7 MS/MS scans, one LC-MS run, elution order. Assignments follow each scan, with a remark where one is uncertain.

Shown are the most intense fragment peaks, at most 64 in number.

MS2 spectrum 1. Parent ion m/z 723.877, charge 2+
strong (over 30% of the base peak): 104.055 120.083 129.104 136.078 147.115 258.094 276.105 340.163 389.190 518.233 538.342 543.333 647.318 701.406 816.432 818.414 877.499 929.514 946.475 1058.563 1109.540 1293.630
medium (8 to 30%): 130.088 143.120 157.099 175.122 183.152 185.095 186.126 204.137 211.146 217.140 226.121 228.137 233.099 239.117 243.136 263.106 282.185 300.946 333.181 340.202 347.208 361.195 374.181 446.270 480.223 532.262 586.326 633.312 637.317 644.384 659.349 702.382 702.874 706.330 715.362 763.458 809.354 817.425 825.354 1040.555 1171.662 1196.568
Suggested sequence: (carb)-TMIELDGTPNKGK
Chance of being right: 90%
Bonds covered: 9 of 12
Matched peaks: 104.055 (immonium M), 129.104 (y(1)-H2O), 130.088 (y(1)-NH3), 147.115 (y(1)), 186.126 (y(2)-H2O), 204.137 (y(2)), 258.094 (b(2)-H2O), 276.105 (b(2)), 340.202 (int PNK), 361.195 (a(3)), 374.181 (int MIE), 389.190 (b(3)), 518.233 (b(4)), 543.333 (y(5)), 586.326 (y(11)++), 644.384 (y(6)), 701.406 (y(7)), 715.362 (prec-NH3++), 816.432 (y(8)), 929.514 (y(9)), 1040.555 (y(10)-H2O), 1058.563 (y(10))

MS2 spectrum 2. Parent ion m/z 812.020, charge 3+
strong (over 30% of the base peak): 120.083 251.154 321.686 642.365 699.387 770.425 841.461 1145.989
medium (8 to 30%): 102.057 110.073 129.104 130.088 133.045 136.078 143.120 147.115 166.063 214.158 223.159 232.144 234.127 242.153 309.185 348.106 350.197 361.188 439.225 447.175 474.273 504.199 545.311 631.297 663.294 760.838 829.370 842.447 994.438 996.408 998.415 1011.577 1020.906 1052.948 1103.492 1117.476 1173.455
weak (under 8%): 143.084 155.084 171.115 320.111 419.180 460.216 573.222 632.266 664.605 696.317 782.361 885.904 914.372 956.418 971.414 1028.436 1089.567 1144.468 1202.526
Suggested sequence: C(pyrocam)GFVGC(cam)IHGSDLNDHDLDYEK
Chance of being right: 70%
Competing matches: none of these (30%)
Matched peaks: 102.057 (immonium E), 110.073 (immonium H), 120.083 (immonium F), 129.104 (y(1)-H2O), 130.088 (y(1)-NH3), 133.045 (immonium C(cam)), 136.078 (immonium Y), 147.115 (y(1)), 320.111 (a(3)), 348.106 (b(3)), 419.180 (a(4)), 439.225 (y(3)), 447.175 (b(4)), 460.216 (y(7)++), 504.199 (b(5)), 631.297 (y(10)++), 696.317 (y(18)+++), 760.838 (y(13)++), 782.361 (y(6)), 829.370 (y(14)++), 885.904 (y(15)++), 914.372 (b(8)), 994.438 (y(17)++), 998.415 (b(18)++), 1144.468 (b(20)++), 1173.455 (b(11))

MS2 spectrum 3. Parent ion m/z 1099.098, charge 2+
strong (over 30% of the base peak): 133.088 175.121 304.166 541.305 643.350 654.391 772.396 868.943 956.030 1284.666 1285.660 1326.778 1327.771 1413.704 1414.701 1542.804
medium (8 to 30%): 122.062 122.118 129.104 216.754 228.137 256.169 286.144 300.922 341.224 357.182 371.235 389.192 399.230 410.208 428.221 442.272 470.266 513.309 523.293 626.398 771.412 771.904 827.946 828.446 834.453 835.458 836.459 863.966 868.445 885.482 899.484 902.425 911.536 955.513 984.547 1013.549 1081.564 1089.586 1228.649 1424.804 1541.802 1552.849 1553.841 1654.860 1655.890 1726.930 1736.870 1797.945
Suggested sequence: GLDIAAIKEGN(deam)EVIEPLEER picked at isotope +1
Chance of being right: 90%
Bonds covered: 13 of 19
Matched peaks: 175.121 (y(1)), 256.169 (int IAA), 286.144 (b(3)), 304.166 (y(2)), 371.235 (a(4)), 399.230 (b(4)), 442.272 (a(5)), 470.266 (b(5)), 513.309 (a(6)), 523.293 (b(6)-H2O), 541.305 (b(6)), 626.398 (a(7)), 643.350 (y(5)), 654.391 (b(7)), 771.904 (y(13)++), 772.396 (y(6)), 828.446 (y(14)++), 863.966 (y(15)++), 868.445 (y(7)-NH3), 885.482 (y(7)), 899.484 (y(16)++), 911.536 (b(9)), 956.030 (y(17)++), 984.547 (y(8)), 1089.586 (prec-H2O++), 1285.660 (y(11)), 1414.701 (y(12)), 1542.804 (y(13)), 1553.841 (b(15)), 1655.890 (y(14)), 1726.930 (y(15)), 1797.945 (y(16))

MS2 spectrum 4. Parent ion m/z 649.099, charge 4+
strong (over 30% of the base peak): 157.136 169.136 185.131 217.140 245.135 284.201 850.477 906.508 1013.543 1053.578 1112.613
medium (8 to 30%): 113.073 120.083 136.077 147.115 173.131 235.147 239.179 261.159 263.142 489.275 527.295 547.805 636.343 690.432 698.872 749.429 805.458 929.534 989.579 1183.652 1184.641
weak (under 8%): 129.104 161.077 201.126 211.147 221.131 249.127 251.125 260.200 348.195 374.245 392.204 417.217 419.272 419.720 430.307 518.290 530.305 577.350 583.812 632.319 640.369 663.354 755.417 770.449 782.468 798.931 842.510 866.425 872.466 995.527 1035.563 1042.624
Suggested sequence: no peptide assigned

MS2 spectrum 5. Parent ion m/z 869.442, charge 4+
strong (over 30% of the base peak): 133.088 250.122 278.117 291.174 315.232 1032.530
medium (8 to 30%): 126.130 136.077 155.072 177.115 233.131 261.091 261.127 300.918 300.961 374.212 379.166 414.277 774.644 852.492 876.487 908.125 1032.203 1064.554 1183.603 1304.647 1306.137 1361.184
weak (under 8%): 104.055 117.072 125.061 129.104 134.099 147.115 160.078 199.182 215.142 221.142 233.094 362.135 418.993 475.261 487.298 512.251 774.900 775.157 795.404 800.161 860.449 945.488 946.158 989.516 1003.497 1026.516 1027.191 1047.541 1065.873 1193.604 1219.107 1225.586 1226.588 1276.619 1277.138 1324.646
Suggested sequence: NYTPYLIGNAGSQSLTHFLAMEGMGESLTNKK picked at isotope +2
Chance of being right: 90%
Bonds covered: 13 of 31
Matched peaks: 104.055 (immonium M), 129.104 (y(1)-H2O), 136.077 (immonium Y), 147.115 (y(1)), 250.122 (a(2)), 261.091 (b(2)-NH3), 278.117 (b(2)), 362.135 (b(3)-NH3), 374.212 (int PYL), 379.166 (b(3)), 475.261 (int TPYL), 487.298 (int PYLI), 876.487 (y(8)), 945.488 (y(27)+++), 989.516 (y(9)-H2O), 1032.203 (y(29)+++), 1032.530 (y(29)+++ M+1), 1047.541 (y(19)++), 1064.554 (y(10)), 1065.873 (y(30)+++), 1183.603 (y(22)++), 1193.604 (y(11)), 1219.107 (y(23)++), 1304.647 (y(25)++), 1324.646 (y(12)), 1361.184 (y(26)++)

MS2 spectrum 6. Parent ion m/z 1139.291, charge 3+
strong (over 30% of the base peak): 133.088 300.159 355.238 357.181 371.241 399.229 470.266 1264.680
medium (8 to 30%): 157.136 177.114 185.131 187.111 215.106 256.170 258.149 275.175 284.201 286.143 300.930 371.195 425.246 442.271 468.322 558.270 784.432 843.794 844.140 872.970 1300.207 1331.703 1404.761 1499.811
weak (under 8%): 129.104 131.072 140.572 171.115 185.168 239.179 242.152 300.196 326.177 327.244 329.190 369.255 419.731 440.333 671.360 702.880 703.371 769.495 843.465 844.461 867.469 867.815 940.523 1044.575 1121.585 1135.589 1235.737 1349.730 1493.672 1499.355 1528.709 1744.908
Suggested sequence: EGGRLADVAPTM(ox)LDLLGVEKPVEMTGESLIQK picked at isotope +3
Chance of being right: 60%
Competing matches: none of these (40%)
Matched peaks: 129.104 (y(1)-H2O), 258.149 (y(2)-NH3), 275.175 (y(2)), 844.461 (y(15)++), 872.970 (y(16)++), 1135.589 (y(10)), 1331.703 (y(12))

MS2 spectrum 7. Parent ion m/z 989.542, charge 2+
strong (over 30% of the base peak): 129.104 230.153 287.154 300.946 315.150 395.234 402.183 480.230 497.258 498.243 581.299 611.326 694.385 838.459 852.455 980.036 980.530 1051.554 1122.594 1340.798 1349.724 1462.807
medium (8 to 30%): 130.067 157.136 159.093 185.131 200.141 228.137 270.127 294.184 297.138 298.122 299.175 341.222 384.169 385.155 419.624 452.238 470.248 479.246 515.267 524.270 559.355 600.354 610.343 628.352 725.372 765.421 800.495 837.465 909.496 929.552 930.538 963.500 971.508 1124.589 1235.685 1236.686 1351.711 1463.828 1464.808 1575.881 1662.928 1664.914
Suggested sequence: QWSLLNLAAQSALGETKF picked at isotope +1
Chance of being right: 99%
Bonds covered: 13 of 17
Matched peaks: 157.136 (int LA-CO), 159.093 (immonium W), 185.131 (int LA), 200.141 (int LN-CO), 228.137 (int LN), 230.153 (int TK), 287.154 (a(2)), 294.184 (y(2)), 297.138 (b(2)-H2O), 298.122 (b(2)-NH3), 299.175 (int NLA), 315.150 (b(2)), 341.222 (int LLN), 384.169 (b(3)-H2O), 385.155 (b(3)-NH3), 395.234 (y(3)), 402.183 (b(3)), 497.258 (b(4)-H2O), 498.243 (b(4)-NH3), 515.267 (b(4)), 581.299 (y(5)), 600.354 (a(5)), 610.343 (b(5)-H2O), 611.326 (b(5)-NH3), 628.352 (b(5)), 694.385 (y(6)), 725.372 (b(6)-NH3), 765.421 (y(7)), 837.465 (b(7)-H2O), 838.459 (b(7)-NH3), 852.455 (y(8)), 909.496 (b(8)-NH3), 963.500 (y(9)-NH3), 980.036 (prec-H2O++), 980.530 (prec-NH3++), 1051.554 (y(10)), 1122.594 (y(11)), 1235.685 (y(12)), 1236.686 (y(12) M+1), 1349.724 (y(13)), 1462.807 (y(14)), 1575.881 (y(15)), 1662.928 (y(16))

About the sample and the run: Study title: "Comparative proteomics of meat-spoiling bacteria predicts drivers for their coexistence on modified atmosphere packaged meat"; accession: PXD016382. Recorded for this sample: material: bacterial cells; medium: meat simulation medium; time: exponential growth phase. Protein cleavage by trypsin. The spectra come from Q Exactive HF-X, and fragmentation was by HCD.